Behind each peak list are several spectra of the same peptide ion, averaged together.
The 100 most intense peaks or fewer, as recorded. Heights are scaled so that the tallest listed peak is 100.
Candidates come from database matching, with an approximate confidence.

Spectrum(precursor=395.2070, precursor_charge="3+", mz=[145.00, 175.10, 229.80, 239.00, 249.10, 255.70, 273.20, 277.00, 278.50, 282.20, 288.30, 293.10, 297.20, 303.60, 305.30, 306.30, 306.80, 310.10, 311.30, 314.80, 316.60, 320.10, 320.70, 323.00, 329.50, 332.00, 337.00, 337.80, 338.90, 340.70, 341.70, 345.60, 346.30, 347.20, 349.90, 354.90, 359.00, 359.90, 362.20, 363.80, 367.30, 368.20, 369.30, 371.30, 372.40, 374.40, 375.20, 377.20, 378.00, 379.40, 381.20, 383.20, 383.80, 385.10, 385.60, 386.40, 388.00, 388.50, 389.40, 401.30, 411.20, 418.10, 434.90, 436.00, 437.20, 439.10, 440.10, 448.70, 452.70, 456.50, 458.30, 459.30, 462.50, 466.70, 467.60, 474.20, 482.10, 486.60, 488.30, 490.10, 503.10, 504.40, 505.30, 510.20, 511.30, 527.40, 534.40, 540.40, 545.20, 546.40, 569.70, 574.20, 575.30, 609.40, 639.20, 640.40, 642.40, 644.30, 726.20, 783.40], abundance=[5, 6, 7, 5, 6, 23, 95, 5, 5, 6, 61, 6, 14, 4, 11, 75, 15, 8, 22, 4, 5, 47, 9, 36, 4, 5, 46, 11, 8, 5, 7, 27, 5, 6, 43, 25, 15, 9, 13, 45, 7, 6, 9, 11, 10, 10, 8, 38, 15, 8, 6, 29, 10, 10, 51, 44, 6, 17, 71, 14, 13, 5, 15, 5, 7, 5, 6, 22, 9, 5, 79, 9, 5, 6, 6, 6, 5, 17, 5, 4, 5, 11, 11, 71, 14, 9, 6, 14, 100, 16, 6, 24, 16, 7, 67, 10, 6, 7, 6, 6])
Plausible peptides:
1. SAHDEVSGLLR | high, 99%
PTMs: none
Chemical formula: C49H82N16O18
Bond coverage: 7 of 10
Source protein: Putative nucleosome assembly protein C2D10.11C (SPBC2D10.11c, P78920)
Location: 50-60
Order not fixed by the main ion series: S1-D4
Fragment assignments:
175.10,y1
273.20,y5++
288.30,y2
311.30,b6-H2O++
320.10,b6++
323.00,y6++
363.80,b7++
389.40,p-H2O+++
401.30,y3
411.20,b4
448.70,b9++
458.30,y4
459.30,y4 M+1
545.20,y5
639.20,b6
644.30,y6
726.20,b7
783.40,b8

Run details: The sample is from Schizosaccharomyces pombe. Spectra were acquired by CID fragmentation. Fragment masses are of low resolution, good to about 0.5 m/z.